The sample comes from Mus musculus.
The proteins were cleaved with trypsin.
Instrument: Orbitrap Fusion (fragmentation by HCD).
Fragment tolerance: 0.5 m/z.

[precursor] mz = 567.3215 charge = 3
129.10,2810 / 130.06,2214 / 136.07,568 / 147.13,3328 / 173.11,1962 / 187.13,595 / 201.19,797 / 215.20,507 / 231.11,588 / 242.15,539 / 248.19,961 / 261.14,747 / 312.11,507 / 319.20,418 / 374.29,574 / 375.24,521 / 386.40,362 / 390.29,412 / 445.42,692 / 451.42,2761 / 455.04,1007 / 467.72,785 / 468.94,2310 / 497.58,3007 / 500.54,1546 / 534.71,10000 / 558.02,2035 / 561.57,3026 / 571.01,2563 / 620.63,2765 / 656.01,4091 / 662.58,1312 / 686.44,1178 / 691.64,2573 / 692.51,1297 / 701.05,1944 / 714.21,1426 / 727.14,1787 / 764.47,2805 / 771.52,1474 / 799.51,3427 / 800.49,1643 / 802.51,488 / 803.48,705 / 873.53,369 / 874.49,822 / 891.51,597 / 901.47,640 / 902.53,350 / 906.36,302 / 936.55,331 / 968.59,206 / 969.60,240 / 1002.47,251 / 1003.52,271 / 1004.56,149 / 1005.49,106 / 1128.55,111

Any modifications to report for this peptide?
No.

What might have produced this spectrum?
LRSLESLHGFVAAATK (prob. 0.99)

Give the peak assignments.
y1-H2O = 129.10; y1 = 147.13; a2 = 242.15; y2 = 248.19; y3 = 319.20; y4 = 390.29; y9++ = 451.42; b8++ = 468.94; b9++ = 497.58; parent-H2O+++ = 561.57; b10++ = 571.01; b11++ = 620.63; b12++ = 656.01; b6 = 686.44; b13++ = 691.64; b14++ = 727.14; y8 = 764.47; a7 = 771.52; b7 = 799.51; b7 iso1 = 800.49; y9 = 901.47; y9 iso1 = 902.53; b8 = 936.55

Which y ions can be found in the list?
y1, y2, y3, y4, y8 and y9.

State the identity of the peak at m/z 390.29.
That peak, m/z 390.29, is y4: the last 4 residues (AATK), charge 1+.

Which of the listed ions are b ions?
b6, b7, b8, b9, b10, b11, b12, b13 and b14.

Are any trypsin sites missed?
1 skipped, after R2.